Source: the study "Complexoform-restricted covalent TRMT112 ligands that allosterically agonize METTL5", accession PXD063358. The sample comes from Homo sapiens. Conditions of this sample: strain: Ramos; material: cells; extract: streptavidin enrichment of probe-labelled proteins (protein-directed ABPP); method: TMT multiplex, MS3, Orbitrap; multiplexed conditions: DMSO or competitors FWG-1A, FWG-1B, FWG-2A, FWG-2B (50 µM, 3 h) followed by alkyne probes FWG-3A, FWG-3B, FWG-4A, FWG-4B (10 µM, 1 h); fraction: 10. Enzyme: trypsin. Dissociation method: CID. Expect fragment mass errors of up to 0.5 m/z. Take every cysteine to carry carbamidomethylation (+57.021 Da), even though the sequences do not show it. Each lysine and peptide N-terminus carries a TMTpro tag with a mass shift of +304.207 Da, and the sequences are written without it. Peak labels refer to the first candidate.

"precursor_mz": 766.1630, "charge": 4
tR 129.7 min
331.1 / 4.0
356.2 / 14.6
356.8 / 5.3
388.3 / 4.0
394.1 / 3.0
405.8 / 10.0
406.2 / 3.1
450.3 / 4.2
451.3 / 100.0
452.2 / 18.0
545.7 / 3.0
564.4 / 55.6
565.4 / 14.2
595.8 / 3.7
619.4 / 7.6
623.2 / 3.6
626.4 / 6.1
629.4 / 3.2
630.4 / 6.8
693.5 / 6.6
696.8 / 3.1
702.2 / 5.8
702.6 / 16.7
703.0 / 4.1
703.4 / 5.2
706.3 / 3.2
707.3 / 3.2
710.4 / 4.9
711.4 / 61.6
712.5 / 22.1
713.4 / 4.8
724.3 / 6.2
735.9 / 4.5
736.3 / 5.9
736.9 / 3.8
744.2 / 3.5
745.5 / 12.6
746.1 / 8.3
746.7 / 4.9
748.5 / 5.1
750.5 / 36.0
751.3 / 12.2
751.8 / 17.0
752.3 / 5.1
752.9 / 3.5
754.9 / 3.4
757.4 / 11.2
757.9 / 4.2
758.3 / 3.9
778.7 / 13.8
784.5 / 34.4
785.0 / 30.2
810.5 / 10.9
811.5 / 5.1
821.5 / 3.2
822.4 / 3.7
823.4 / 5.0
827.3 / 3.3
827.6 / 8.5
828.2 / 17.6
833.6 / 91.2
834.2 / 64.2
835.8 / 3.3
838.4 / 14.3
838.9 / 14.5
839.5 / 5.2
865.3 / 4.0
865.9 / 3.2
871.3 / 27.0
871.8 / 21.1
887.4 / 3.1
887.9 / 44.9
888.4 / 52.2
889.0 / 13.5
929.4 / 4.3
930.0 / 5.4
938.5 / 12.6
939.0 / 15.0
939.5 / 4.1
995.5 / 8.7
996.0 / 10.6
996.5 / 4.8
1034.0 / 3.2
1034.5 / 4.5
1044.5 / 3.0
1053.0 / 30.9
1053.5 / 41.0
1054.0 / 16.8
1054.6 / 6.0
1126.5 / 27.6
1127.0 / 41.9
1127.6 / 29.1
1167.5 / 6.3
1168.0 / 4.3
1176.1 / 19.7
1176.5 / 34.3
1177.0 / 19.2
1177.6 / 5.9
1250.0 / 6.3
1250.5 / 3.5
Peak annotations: 451.3 is y1, 564.4 is y2, 711.4 is y3, 356.2 is y3++, 810.5 is y4, 405.8 is y4++, 619.4 is b3, 745.5 is b11++, 838.9 is b13++, 888.4 is b14++, 939.0 is b15++, 996.0 is b16++, 1053.5 is b17++, 1127.0 is b18++, 1176.5 is b19++, 452.2 is y1 iso1, 565.4 is y2 iso1, 712.5 is y3 iso1
Peptide call: SINPLGGFVHYGEVTNDFVM[Oxidation]LK (confidence 0.99)
PTMs: oxidation on M20 | Formula: C128[13C]14H219N29[15N]4O39S | Monoisotopic mass: 3060.6240 Da | Matched intensity: 38% | Bonds covered: 11 of 21 | Observed mass: 3060.623 Da | Residues the ladder does not order: S1-N3, P4-Y11, G12-E13